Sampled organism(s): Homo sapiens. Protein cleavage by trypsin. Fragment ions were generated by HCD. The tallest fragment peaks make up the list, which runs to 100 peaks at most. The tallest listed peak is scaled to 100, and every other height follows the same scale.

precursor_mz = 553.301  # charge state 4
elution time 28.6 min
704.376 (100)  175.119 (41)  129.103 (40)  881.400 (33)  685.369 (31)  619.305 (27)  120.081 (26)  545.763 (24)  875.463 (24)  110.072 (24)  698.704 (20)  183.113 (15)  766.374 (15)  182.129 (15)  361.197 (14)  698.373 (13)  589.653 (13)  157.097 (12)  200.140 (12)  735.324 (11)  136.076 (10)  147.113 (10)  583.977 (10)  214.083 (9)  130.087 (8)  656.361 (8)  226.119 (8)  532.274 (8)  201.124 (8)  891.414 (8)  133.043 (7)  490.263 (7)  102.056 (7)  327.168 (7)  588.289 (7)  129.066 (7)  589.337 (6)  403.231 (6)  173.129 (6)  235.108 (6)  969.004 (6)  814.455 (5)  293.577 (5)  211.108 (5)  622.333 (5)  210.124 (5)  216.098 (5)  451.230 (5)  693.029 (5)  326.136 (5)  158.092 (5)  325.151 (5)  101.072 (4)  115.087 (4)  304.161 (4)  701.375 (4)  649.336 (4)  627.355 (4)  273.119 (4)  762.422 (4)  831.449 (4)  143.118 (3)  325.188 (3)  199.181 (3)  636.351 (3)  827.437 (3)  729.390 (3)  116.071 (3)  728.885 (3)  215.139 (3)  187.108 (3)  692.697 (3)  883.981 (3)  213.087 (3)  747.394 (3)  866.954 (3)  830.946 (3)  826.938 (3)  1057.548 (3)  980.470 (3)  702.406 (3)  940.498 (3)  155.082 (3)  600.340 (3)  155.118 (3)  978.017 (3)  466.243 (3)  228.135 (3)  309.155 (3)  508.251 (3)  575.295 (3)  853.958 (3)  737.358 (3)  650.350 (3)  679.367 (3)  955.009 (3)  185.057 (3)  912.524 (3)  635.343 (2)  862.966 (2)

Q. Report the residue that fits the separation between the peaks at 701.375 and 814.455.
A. Gap: 113.080 | Match: leucine or isoleucine (L/I) | Residue mass: 113.084

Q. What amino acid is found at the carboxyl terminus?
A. Arginine [R].

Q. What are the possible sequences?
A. VGSSLPGRATARNELLHFER (confident)

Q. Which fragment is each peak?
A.
ion	m/z
immonium E	102.06
immonium H	110.07
immonium F	120.08
a_2	129.10
int PG	155.08
b_2	157.10
y_1-NH3	158.09
int SL-CO	173.13
y_1	175.12
int SL-H2O	183.11
int SL	201.12
y_3 2+	226.12
y_2	304.16
y_3	451.23
b_14 3+	466.24
b_11-H2O 2+	490.26
y_4	588.29
y_15 3+	589.65
y_16 3+	627.36
b_18 3+	636.35
y_17 3+	656.36
b_19 3+	679.37
y_18 3+	685.37
y_5	701.38
y_19 3+	704.38
y_12 2+	728.89
y_12 2+ isotope	729.39
y_6	814.46
y_14-NH3 2+	826.94
y_14-NH3 2+ isotope	827.44
y_15-NH3 2+	875.46
y_15 2+	883.98
y_16 2+	940.50
y_8	1057.55

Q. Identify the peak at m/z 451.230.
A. Assignment for m/z 451.230: y_3, i.e. the last 3 residues (FER), charge 1+.

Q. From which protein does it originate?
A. Basement membrane-specific heparan sulfate proteoglycan core protein (HSPG2, P98160), residues 3335 to 3354.

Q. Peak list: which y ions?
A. y1, y2, y3, y4, y5, y6, y8, y12, y15, y16, y17, y18 and y19.